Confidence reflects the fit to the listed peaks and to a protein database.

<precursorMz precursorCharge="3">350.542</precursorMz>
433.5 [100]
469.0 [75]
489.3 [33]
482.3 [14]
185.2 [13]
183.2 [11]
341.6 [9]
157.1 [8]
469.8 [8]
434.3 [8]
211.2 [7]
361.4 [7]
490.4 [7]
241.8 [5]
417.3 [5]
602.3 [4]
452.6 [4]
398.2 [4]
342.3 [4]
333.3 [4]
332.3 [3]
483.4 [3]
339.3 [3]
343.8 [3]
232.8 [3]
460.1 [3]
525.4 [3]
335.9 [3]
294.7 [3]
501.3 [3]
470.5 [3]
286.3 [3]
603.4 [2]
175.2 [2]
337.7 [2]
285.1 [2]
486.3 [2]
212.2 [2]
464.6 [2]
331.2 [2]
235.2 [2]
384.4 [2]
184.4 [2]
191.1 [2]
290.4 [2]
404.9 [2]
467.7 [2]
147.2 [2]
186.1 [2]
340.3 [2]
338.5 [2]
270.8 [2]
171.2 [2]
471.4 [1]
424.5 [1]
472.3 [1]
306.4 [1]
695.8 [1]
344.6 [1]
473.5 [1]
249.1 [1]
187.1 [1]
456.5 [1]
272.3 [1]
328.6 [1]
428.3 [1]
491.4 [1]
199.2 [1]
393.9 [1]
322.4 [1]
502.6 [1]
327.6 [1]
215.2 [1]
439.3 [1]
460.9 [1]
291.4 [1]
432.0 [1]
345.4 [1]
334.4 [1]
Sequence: IAGINVPTHK
Confidence in the match: 0.99
Next best: n/a
Modified residues: none; Formula: C47H80N14O13
Marked peaks: [(482.3, "y4"), (433.5, "y8(2+)"), (185.2, "b2"), (333.3, "b7(2+)"), (157.1, "a2"), (469.0, "y9(2+) or b5"), (483.4, "y4+i")]

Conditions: Species in the dataset: Bathymodiolus thermophilus and Bathymodiolus azoricus. Sample conditions: material: gill tissue. Enzyme used for proteolysis: trypsin. MS2 resolution: low (0.5 m/z tolerance).